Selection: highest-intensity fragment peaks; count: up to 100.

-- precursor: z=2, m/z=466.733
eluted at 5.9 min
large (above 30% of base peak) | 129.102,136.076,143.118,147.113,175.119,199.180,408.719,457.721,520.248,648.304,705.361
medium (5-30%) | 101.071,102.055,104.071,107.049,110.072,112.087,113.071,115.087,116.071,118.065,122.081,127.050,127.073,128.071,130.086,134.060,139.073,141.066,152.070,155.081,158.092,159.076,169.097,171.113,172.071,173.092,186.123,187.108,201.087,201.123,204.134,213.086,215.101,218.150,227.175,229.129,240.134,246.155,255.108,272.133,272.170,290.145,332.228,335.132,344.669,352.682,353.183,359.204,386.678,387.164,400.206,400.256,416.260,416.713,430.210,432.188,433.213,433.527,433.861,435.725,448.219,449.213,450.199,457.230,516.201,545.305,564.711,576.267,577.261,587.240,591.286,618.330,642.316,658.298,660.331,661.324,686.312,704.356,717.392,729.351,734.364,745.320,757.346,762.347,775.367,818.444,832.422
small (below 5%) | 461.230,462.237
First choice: GLNGASNSGR
Certainty: probable, 90%
Lower-ranked matches: -
Modifications: none
Protein match: RING-type E3 ubiquitin transferase (MARPO_0012s0113, A0A2R6XJB6)
Organism: Marchantia polymorpha
Observed mass: 931.451 Da
Peak labels: 175.12 -> y1, 143.12 -> a2, 648.30 -> y7, 457.72 -> parent-H2O++, 520.25 -> y5, 762.35 -> y8, 158.09 -> y1-NH3, 171.11 -> b2, 591.29 -> y6, 112.09 -> imm. R-NH3, 745.32 -> y8-NH3, 433.21 -> y4
Further peaks fit a co-eluting peptide: DRDEAVAR, 2+, precursor 466.23. Ions: 246.16 -> y2, 272.13 -> b2, 387.16 -> b3, 416.26 -> y4, 516.20 -> b4, 545.31 -> y5, 587.24 -> b5, 660.33 -> y6, 686.31 -> b6, 757.35 -> b7

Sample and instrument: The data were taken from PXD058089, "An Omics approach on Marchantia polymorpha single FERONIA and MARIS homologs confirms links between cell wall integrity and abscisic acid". This one is from Marchantia polymorpha. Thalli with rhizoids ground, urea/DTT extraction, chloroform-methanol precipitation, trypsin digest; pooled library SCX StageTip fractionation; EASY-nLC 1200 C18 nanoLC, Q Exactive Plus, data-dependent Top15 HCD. Sample details: run type: fraction series; material: thallus with rhizoids; pooled conditions: Tak-1, Tak-2, Mpfer-1, Mpmri-1; extract: strong cation exchange fractionation; fraction: SCX fraction 6. Cleaved with trypsin. MS/MS on Q Exactive Plus, fragmentation by HCD.